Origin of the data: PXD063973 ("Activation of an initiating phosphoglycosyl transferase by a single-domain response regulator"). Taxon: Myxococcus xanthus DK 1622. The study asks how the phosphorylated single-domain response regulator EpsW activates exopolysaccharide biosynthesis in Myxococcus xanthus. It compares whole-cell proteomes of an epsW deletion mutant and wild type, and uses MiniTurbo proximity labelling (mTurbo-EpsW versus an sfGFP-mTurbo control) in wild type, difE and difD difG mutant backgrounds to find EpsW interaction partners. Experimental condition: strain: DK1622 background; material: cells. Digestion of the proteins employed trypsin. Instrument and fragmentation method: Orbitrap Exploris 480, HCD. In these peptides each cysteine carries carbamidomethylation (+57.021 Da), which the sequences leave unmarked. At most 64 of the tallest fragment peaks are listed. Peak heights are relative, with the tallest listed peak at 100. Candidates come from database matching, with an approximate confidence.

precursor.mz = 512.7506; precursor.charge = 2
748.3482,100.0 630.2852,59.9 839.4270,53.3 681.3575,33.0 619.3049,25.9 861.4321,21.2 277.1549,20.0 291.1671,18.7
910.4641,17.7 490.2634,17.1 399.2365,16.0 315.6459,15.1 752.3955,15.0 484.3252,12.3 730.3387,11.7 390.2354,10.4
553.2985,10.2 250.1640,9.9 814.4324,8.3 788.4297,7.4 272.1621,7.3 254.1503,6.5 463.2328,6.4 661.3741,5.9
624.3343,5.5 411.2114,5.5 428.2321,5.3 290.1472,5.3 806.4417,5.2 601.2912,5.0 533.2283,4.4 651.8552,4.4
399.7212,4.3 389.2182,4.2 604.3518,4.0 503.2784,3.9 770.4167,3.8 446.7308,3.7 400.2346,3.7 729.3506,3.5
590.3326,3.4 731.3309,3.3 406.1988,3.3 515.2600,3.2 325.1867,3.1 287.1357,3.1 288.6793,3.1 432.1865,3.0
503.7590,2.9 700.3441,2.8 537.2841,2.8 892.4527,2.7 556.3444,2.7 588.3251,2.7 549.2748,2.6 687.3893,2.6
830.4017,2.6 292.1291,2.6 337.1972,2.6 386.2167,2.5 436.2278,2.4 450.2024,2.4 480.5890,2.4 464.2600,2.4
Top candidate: YLEETVDR
Estimated confidence: very high, 99%
Next best: nothing close
Modifications: none
Calculated monoisotopic mass: 1023.4873 Da
Intensity explained: 33%
Bond coverage: 6 of 7
Precursor neutral mass: 1023.487 Da
Fragment ions:
mz,ion
748.3482,y6
619.3049,y5
861.4321,y7
277.1549,b2
490.2634,y4
730.3387,y6-H2O
290.1472,y2
601.2912,y5-H2O
389.2182,y3
406.1988,b3
Likely interfering peptide: LASAGAYVSGK/2 at m/z 512.28, with b3 272.1621, y3 291.1671, y4 390.2354, y5 553.2985, y6 624.3343, y7 681.3575, y8 752.3955, y9 839.4270, y10 910.4641